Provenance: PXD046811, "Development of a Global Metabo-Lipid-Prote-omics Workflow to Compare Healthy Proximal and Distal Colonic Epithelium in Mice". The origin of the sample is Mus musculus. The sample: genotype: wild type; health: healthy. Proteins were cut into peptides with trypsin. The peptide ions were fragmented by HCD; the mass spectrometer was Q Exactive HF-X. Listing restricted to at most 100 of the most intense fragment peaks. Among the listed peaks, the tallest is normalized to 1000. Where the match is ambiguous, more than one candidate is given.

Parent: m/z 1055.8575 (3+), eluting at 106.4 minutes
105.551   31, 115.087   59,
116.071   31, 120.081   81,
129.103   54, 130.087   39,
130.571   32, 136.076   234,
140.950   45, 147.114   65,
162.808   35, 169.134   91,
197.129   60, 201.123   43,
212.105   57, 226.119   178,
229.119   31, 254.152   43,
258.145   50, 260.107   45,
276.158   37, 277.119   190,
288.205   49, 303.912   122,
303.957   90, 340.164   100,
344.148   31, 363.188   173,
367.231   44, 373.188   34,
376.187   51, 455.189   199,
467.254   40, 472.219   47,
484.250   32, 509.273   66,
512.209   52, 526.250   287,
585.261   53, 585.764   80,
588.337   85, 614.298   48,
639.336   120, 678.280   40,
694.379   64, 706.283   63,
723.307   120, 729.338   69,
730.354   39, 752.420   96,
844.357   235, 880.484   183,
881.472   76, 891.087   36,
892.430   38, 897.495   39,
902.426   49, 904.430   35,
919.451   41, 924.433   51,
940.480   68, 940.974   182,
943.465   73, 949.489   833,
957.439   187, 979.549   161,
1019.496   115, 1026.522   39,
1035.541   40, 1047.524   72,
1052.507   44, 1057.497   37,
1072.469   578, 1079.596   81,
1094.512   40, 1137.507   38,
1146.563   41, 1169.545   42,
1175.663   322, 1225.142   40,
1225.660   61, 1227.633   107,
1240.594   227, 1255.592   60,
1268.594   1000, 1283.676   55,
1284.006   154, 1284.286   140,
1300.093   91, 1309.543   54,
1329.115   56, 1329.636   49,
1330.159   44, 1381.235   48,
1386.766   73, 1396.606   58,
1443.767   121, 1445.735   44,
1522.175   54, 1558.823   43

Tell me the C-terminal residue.
Lysine (K)

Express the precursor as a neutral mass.
Neutral mass = 3 × (m/z − 1.00728) = 3164.551 Da.

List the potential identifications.
DRAEWADIDPVPQNDGPNPVVQIIYSEK (prob. 0.99)

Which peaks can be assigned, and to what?
| m/z | ion |
|---|---|
| 1268.594 | b11 |
| 949.489 | y17++ |
| 1072.469 | b9 |
| 1175.663 | y10 |
| 526.250 | y4 |
| 844.357 | b7 |
| 136.076 | imm Y |
| 1240.594 | a11 |
| 455.189 | b4-NH3 |
| 957.439 | b8 |
| 880.484 | y7 |
| 940.974 | y17-NH3++ |
| 226.119 | internal PQ |
| 363.188 | y3 |
| 979.549 | y8 |
| 1443.767 | y13 |
| 639.336 | y5 |
| 340.164 | internal PQN |
| 752.420 | y6 |
| 169.134 | internal PV-CO |
| 588.337 | y10++ |
| 1386.766 | y12 |
| 729.338 | b6 |
| 940.480 | y17-H2O++ |
| 147.114 | y1 |
| 197.129 | internal PV |
| 1255.592 | b23-NH3++ |
| 212.105 | internal PN |
| 129.103 | y1-H2O |
| 585.261 | b10++ |
| 512.209 | internal PQNDG |
| 258.145 | y2-H2O |
| 472.219 | b4 |
| 1558.823 | y14 |
| 201.123 | internal DI-CO |
| 1169.545 | b10 |
| 130.087 | y1-NH3 |
| 892.430 | y16-NH3++ |
| 276.158 | y2 |
| 344.148 | internal DID |
| 229.119 | internal DI |

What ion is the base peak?
At m/z 1268.594 the ion is b11, which denotes the first 11 residues (DRAEWADIDPV), charge 1+.

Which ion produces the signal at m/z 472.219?
m/z 472.219, ion b4, the first 4 residues (DRAE), charge 1+.

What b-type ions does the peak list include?
b4, b6, b7, b8, b9, b10 and b11.

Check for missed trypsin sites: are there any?
1: after R2.